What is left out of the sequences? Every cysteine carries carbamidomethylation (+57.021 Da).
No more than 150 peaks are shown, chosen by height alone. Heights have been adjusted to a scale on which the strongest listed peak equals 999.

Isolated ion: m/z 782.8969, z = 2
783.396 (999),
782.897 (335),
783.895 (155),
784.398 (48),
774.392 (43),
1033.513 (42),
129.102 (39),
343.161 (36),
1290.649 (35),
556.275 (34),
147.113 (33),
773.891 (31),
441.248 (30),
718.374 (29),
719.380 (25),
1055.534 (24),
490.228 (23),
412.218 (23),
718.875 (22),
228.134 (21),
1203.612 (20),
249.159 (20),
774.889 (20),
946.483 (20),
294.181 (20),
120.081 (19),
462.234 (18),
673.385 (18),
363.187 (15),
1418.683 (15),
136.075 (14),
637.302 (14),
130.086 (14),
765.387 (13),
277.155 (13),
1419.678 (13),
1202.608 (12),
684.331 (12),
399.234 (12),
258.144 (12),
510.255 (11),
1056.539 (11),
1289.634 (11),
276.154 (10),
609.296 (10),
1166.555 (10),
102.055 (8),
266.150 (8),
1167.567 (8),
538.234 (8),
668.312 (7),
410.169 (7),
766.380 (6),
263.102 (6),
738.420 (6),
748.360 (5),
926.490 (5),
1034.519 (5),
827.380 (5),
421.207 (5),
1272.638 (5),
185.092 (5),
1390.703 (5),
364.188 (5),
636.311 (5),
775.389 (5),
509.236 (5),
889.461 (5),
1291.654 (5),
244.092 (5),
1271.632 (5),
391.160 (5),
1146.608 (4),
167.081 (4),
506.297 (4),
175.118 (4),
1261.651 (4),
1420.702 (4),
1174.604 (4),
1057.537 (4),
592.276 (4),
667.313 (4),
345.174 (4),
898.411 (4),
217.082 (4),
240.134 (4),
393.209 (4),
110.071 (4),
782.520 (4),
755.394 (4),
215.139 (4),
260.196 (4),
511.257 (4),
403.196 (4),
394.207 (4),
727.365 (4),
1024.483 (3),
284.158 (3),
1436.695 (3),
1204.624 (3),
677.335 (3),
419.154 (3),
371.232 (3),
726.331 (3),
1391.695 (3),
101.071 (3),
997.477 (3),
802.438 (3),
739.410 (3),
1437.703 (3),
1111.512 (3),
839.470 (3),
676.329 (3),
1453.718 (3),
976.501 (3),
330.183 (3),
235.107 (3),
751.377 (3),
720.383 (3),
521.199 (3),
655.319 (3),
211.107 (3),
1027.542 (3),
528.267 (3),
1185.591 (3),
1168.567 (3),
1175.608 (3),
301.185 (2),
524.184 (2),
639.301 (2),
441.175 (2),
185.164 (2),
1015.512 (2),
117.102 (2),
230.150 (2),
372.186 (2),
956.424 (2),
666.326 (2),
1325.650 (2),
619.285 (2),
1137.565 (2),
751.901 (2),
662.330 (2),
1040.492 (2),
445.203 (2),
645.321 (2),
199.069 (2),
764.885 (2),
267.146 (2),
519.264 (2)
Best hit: EIRPLETSEFSEK
Confidence: 99%
Other contenders: -
Modifications: none | Chemical formula: C68H109N17O25 | Precursor mass error: +0.8 ppm | Bond coverage: 10 of 12 | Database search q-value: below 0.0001 | Order not fixed by the main ion series: I2-R3, P4-L5
Ion assignments: 102.055 a1, 120.081 imm. F, 129.102 y1-H2O, 130.086 y1-NH3, 147.113 y1, 215.139 a2, 258.144 y2-H2O, 276.154 y2, 345.174 y3-H2O, 363.187 y3, 364.188 y3 M+1, 399.234 b3, 510.255 y4, 511.257 y4 M+1, 519.264 b9-H2O++, 528.267 b9++, 636.311 b11-H2O++, 639.301 y5, 645.321 b11++, 718.374 y12++, 718.875 y12++ M+1, 719.380 y12++ M+2, 726.331 y6, 738.420 b6, 773.891 p-H2O++, 774.392 p-H2O++ M+1, 774.889 p-H2O++ M+2, 775.389 p-H2O++ M+3, 782.897 p++, 827.380 y7, 926.490 b8, 956.424 y8, 1027.542 a9, 1055.534 b9, 1056.539 b9 M+1, 1057.537 b9 M+2, 1166.555 y10, 1167.567 y10 M+1, 1168.567 y10 M+2, 1174.604 a10, 1175.608 a10 M+1, 1202.608 b10, 1271.632 b11-H2O, 1272.638 b11-H2O M+1, 1289.634 b11, 1418.683 b12, 1419.678 b12 M+1

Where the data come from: Protease for the digest: trypsin. Fragment spectra were generated by HCD and measured on Orbitrap Exploris 480.